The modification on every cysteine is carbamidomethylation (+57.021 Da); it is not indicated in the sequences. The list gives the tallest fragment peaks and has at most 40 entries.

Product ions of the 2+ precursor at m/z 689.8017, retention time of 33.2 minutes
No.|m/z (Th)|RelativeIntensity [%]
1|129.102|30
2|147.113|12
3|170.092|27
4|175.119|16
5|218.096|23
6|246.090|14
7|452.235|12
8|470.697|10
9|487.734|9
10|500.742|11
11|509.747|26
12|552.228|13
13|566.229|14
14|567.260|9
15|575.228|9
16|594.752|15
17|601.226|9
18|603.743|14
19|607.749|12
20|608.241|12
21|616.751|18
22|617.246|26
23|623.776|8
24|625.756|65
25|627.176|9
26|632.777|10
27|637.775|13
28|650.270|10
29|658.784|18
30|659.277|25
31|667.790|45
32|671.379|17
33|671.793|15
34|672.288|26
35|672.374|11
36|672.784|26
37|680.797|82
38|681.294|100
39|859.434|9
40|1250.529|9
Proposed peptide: NMDDIKNVYTK with a calcium ion in place of two protons (+37.947 Da); the site is not settled [high]
Measured neutral mass: 1377.589 Da
Peak annotations: 681.294 precursor-NH3^2, 680.797 precursor-H2O^2, 129.102 y_1-H2O, 509.747 y_8^2, 218.096 a_2, 616.751 b_10^2, 246.090 b_2, 566.229 b_9^2, 607.749 b_10-H2O^2, 147.113 y_1, 608.241 b_10-NH3^2, 500.742 y_8-H2O^2, 632.777 y_10^2, 567.260 y_9^2, 627.176 b_5, 623.776 y_10-H2O^2

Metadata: Origin (species): Dicentrarchus labrax. Experimental condition: material: blood serum. The protease used was trypsin. The mass spectrometer used for acquisition was Orbitrap Exploris 480.